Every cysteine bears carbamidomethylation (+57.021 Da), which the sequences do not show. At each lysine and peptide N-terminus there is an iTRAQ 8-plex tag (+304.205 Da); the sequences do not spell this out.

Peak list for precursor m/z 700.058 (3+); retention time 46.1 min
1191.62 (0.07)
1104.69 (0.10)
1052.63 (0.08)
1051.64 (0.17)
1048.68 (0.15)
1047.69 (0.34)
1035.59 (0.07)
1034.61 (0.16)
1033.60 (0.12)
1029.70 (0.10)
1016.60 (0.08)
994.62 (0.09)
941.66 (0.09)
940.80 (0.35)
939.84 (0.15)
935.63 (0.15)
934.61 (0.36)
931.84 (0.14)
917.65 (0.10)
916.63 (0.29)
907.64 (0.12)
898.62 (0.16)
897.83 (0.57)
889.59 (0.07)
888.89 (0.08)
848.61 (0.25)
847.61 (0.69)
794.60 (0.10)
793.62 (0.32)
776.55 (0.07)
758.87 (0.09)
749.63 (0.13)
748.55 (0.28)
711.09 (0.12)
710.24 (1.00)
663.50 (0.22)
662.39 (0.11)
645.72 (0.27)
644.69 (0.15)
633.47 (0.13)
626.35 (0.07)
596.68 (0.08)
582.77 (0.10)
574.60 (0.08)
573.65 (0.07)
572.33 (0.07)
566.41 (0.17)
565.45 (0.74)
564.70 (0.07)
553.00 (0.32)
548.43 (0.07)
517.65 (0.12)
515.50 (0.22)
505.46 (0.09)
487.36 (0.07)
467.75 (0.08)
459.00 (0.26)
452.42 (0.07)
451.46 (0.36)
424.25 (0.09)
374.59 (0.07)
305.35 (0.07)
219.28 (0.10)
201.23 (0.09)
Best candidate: SLQDVSLGSNLDNK (99%)
Modifications: only the fixed ones
Calculated mass: 2097.1527 Da
Share of listed intensity explained: 70%
Order not shown by the fragments: S1-L2
Fragment ions:
m/z 451.46: y1
m/z 452.42: y1 isotope
m/z 487.36: b2-H2O
m/z 505.46: b2
m/z 515.50: b7-H2O++
m/z 548.43: y2-NH3
m/z 553.00: b8++
m/z 565.45: y2
m/z 566.41: y2 isotope
m/z 596.68: b9++
m/z 626.35: y9++
m/z 633.47: b3
m/z 644.69: b10-H2O++
m/z 662.39: y3-H2O
m/z 663.50: y3-NH3
m/z 710.24: b11++
m/z 748.55: b4
m/z 749.63: b4 isotope
m/z 776.55: y4-NH3
m/z 793.62: y4
m/z 794.60: y4 isotope
m/z 847.61: b5
m/z 848.61: b5 isotope
m/z 889.59: y5-H2O
m/z 907.64: y5
m/z 916.63: b6-H2O
m/z 917.65: b6-H2O isotope
m/z 934.61: b6
m/z 935.63: b6 isotope
m/z 994.62: y6
m/z 1029.70: b7-H2O
m/z 1034.61: y7-NH3
m/z 1035.59: y7-NH3 isotope
m/z 1047.69: b7
m/z 1048.68: b7 isotope
m/z 1051.64: y7
m/z 1052.63: y7 isotope
m/z 1104.69: b8
m/z 1191.62: b9

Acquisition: The sample was prepared from Rattus rattus. Rat INS-1E insulinoma cells were treated with palmitate or thapsigargin over a time course (0, 4, 16, 24 h) in biological duplicate, each set labelled with iTRAQ 8-plex. The study maps the beta-cell proteome response to lipotoxicity and ER stress. Recorded for this sample: material: INS-1E insulinoma cells; strain: INS-1E. The sample was digested using trypsin. MS instrument: LTQ Orbitrap Velos | fragmentation: CID. Low-resolution MS/MS; allow 0.5 m/z on fragment masses.